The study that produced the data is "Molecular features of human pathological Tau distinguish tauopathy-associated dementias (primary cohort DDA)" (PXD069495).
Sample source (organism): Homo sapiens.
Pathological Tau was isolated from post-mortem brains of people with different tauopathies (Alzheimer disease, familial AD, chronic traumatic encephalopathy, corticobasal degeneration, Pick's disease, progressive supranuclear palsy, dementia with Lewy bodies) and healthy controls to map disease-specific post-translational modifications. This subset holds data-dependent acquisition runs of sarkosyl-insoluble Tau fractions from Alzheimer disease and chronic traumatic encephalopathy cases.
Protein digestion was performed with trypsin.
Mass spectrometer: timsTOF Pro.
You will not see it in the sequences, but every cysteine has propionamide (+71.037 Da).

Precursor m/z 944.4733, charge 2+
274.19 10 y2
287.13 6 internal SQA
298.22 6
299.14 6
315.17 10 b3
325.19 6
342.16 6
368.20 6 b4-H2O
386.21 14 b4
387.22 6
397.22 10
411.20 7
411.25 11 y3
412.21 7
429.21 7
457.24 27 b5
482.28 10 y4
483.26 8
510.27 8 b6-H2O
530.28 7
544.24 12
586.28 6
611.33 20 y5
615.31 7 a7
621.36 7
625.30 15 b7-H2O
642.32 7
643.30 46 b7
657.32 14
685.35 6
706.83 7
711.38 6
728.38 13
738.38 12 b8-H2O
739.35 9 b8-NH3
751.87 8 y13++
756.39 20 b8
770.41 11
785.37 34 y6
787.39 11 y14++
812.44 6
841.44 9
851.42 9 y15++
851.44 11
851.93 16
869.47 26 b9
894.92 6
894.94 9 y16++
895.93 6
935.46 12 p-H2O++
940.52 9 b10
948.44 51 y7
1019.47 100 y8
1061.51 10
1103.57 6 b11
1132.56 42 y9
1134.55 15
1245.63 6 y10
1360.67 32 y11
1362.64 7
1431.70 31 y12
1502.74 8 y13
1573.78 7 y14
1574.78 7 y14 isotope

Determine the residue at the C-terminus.
Arginine [R].

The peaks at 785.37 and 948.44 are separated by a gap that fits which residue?
It works out to 163.07, which fits tyrosine (Y) (residue mass 163.06).

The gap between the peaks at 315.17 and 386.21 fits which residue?
The two peaks differ by 71.04; this matches alanine (A), residue mass 71.04.

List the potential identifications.
VSQAAADLLAYCEAHVR
ID confidence: near certain, 99%

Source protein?
Guanine nucleotide-binding protein G(I)/G(S)/G(O) subunit gamma-4 (GNG4, P50150), residues 34 to 50.